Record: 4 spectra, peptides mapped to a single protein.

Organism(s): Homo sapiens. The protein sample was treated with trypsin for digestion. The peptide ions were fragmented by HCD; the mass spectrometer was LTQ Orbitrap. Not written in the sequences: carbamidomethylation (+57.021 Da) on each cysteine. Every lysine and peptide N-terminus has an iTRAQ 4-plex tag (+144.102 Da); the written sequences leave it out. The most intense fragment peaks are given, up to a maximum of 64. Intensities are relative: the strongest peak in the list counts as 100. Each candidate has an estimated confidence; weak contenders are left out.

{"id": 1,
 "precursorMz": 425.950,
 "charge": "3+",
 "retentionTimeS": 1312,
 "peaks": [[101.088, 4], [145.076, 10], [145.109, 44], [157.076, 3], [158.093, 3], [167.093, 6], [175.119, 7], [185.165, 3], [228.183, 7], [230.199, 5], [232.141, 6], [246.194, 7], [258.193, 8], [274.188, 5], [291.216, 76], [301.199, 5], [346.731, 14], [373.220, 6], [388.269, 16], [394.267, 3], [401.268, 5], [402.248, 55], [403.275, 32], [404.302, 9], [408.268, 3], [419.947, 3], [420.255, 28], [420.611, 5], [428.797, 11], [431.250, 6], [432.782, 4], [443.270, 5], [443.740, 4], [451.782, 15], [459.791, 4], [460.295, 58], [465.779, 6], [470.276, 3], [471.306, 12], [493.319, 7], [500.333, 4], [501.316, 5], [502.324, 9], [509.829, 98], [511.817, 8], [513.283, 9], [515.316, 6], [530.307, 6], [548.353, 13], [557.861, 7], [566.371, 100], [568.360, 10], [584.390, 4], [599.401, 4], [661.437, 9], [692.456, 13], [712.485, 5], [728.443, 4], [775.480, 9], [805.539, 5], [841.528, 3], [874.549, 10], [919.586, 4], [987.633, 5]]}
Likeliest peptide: IVNLKEK (high)
Peak annotations: 509.83: y6^2+, 291.22: y1, 460.30: y5^2+, 402.25: y2-H2O, 145.11: intact tag, 403.28: y4^2+, 420.26: y2, 451.78: y5-NH3^2+, 346.73: y3^2+, 692.46: y3, 471.31: b3, 428.80: b5^2+, 258.19: b1, 493.32: b6^2+, 230.20: a1, 274.19: y1-NH3, 501.32: y6-NH3^2+, 805.54: y4, 919.59: y5, 599.40: internal-VNLK, 584.39: b4, 500.33: internal-NLK, 419.95: prec-H2O^3+, 394.27: y4-H2O^2+

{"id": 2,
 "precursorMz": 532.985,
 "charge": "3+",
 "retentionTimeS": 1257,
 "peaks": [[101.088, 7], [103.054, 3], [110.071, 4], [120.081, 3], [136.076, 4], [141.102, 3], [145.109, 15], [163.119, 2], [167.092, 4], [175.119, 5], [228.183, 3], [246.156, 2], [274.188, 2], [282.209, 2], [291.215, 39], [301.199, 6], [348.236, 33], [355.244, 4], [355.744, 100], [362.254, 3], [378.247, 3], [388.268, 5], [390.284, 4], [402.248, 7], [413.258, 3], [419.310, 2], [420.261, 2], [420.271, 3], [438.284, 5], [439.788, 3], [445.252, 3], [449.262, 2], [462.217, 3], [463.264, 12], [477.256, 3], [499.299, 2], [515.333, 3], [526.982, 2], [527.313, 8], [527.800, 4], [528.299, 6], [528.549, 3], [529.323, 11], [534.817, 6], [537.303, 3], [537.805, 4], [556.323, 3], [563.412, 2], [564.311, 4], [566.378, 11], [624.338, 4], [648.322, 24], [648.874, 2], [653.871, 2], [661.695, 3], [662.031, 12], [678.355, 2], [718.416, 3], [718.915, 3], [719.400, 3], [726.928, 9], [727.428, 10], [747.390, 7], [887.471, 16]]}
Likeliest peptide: RLDGSVDFKK (high)
Peak annotations: 355.74: y3^2+, 291.22: y1, 887.47: b7, 145.11: intact tag, 529.32: b3, 527.31: prec-NH3^3+, 534.82: y7^2+, 120.08: Imm-F, 413.26: y4^2+, 420.27: internal-FK, 282.21: y2^2+, 563.41: y2, 274.19: y1-NH3, 526.98: prec-H2O^3+, 653.87: b9^2+, 648.87: y9^2+

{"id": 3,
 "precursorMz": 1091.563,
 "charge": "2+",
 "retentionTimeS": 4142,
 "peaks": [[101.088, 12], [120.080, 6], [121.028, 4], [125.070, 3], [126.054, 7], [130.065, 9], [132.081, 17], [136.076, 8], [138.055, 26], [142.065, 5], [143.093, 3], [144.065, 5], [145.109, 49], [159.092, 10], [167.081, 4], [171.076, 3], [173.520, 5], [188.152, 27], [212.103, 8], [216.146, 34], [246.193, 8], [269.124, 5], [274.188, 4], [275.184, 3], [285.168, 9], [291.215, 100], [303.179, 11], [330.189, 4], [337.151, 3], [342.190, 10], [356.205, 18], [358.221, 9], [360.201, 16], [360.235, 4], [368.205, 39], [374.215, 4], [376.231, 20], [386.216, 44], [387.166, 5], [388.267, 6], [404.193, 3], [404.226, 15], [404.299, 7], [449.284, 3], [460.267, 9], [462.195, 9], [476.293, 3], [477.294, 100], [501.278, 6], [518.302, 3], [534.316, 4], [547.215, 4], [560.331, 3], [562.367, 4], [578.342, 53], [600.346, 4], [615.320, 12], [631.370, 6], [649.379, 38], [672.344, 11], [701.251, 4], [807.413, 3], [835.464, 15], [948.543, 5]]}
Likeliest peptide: ASTPNGYDNGIIWATWK (high)
Peak annotations: 477.29: y2, 291.22: y1, 578.34: y3, 145.11: intact tag, 386.22: b3-H2O, 649.38: y4, 216.15: b1, 188.15: a1, 376.23: a3, 404.23: b3, 835.46: y5, 615.32: b5, 672.34: b6, 303.18: b2, 159.09: Imm-W, 460.27: y2-NH3, 285.17: b2-H2O, 136.08: Imm-Y, 212.10: internal-PN, 501.28: b4, 631.37: y4-H2O, 269.12: internal-PNG, 948.54: y6, 274.19: y1-NH3, 547.22: internal-PNGYD, 560.33: y3-H2O, 275.18: a2

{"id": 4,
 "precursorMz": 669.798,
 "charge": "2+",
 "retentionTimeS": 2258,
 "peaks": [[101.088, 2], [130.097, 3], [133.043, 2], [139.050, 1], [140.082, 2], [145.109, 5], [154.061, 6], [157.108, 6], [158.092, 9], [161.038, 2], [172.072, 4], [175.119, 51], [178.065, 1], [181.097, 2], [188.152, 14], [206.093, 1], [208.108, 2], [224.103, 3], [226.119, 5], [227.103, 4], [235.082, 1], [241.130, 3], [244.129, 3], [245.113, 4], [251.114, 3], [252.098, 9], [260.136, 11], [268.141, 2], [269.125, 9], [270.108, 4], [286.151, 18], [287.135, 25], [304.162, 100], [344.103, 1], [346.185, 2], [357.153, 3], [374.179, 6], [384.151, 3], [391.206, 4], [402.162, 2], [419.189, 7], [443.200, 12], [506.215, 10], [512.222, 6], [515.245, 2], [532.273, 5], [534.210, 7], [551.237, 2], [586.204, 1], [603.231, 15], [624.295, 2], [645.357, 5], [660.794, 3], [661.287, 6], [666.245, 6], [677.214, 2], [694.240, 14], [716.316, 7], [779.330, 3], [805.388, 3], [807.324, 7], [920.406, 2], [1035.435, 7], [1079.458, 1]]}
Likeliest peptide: DNCCILDER (high)
Peak annotations: 304.16: y2, 175.12: y1, 287.14: y2-NH3, 286.15: y2-H2O, 694.24: b4, 260.14: b1, 506.22: a3, 158.09: y1-NH3, 1035.44: b7, 419.19: y3, 534.21: b3, 807.32: b5, 666.25: a4, 374.18: b2, 661.29: prec-NH3^2+, 157.11: y1-H2O, 645.36: y5, 532.27: y4, 145.11: intact tag, 805.39: y6, 357.15: b2-NH3, 779.33: a5, 660.79: prec-H2O^2+, 515.25: y4-NH3, 677.21: b4-NH3, 346.19: a2, 133.04: Imm-C(cam), 402.16: y3-NH3, 920.41: b6, 1079.46: y8

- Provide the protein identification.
  Fibrinogen gamma chain (FGG, P02679).

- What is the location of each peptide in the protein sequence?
  DNCCILDER (32-40), IVNLKEK (147-153), RLDGSVDFKK (223-232), ASTPNGYDNGIIWATWK (383-399).

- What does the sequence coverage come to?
  9% (43 of 453 residues).